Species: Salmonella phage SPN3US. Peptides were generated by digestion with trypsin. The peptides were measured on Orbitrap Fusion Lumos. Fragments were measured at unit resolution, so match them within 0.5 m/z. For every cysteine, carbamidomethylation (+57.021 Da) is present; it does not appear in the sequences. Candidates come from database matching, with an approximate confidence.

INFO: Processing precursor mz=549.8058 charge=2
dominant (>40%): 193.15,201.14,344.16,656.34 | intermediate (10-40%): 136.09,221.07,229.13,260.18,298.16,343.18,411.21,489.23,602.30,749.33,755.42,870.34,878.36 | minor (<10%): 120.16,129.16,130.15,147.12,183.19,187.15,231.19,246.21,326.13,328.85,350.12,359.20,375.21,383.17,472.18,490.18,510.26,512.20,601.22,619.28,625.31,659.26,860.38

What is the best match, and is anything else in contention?
DIDVPAEIVK 99%

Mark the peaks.
147.12 = y_1, 246.21 = y_2, 359.20 = y_3, 656.34 = y_6, 328.85 = y_6^2+, 755.42 = y_7, 870.34 = y_8, 229.13 = b_2, 344.16 = b_3, 129.16 = y_1-H2O, 326.13 = b_3-H2O, 201.14 = a_2, 512.20 = a_5

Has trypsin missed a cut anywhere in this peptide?
It has none.

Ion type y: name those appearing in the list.
y1, y2, y3, y6, y7 and y8.